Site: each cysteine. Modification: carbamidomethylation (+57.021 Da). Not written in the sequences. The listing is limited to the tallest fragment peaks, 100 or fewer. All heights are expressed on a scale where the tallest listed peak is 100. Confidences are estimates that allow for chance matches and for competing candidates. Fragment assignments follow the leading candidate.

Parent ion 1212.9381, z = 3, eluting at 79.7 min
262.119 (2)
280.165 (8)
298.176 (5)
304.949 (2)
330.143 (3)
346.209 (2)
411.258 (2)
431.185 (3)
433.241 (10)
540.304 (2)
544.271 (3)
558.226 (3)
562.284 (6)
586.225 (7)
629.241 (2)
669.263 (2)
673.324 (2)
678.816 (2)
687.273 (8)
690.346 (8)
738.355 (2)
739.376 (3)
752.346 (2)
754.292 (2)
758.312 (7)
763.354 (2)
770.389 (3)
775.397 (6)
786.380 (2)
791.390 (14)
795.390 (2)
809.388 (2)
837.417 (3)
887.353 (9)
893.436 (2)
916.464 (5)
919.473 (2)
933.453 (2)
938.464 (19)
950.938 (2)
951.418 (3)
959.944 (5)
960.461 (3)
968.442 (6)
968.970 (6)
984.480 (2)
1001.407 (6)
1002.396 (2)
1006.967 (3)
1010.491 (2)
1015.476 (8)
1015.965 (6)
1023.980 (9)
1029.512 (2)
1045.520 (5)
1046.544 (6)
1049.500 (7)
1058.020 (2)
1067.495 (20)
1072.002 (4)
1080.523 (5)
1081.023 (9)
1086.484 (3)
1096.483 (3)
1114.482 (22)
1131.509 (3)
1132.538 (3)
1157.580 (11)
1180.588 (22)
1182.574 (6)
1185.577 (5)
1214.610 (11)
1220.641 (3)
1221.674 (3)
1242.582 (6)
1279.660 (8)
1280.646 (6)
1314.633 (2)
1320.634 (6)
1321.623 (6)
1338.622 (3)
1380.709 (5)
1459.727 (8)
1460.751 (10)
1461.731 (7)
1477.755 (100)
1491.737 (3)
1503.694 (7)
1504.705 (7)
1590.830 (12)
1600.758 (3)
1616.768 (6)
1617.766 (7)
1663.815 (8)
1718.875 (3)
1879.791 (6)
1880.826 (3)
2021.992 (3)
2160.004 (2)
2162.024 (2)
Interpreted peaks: [(346.209, "y_3+"), (433.241, "y_4+"), (562.284, "y_5+"), (690.346, "y_6+"), (791.390, "y_7+"), (938.464, "y_8+"), (1067.495, "y_9+"), (1180.588, "y_10+"), (1279.660, "y_11+"), (1380.709, "y_12+"), (1477.755, "y_13+"), (739.376, "y_13++"), (1590.830, "y_14+"), (1718.875, "y_15+"), (586.225, "b_5+"), (687.273, "b_6+"), (758.312, "b_7+"), (887.353, "b_8+"), (1001.407, "b_9+"), (1114.482, "b_10+"), (1242.582, "b_11+"), (678.816, "b_12++"), (1503.694, "b_13+"), (752.346, "b_13++"), (1616.768, "b_14+"), (959.944, "b_17++"), (1023.980, "b_18++"), (2160.004, "b_19+"), (1080.523, "b_19++"), (544.271, "y_5-H2O+"), (673.324, "y_6-NH3+"), (1049.500, "y_9-H2O+"), (1459.727, "y_13-H2O+"), (1460.751, "y_13-NH3+"), (669.263, "b_6-H2O+"), (1096.483, "b_10-H2O+"), (1338.622, "b_12-H2O+"), (950.938, "b_17-H2O++"), (1015.476, "b_18-NH3++"), (1072.002, "b_19-NH3++"), (1086.484, "a_10+"), (262.119, "internal-NF"), (280.165, "internal-PTV-H2O"), (298.176, "internal-PTV"), (330.143, "internal-SNQ"), (411.258, "internal-LPTV"), (540.304, "internal-PTVIE"), (1081.023, "b_19++ isotope"), (1504.705, "b_13+ isotope"), (1617.766, "b_14+ isotope")]
Call: FDGEHTAENLKNFITSNQLPTVIEFTQESAQK (prob. 99%)
Mass error: +5.0 ppm
Source protein: Protein disulfide-isomerase (DPMN_032325, A0A9D4M3R1)
Protein positions: 213-244
Taxon: Dreissena polymorpha
Order not shown by the fragments: F1-H5, T15-N17, A30-K32

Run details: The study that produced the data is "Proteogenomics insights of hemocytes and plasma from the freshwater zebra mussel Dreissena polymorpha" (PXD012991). The sample was taken from Dreissena polymorpha. Proteins were digested with trypsin. MS/MS acquired on Q Exactive.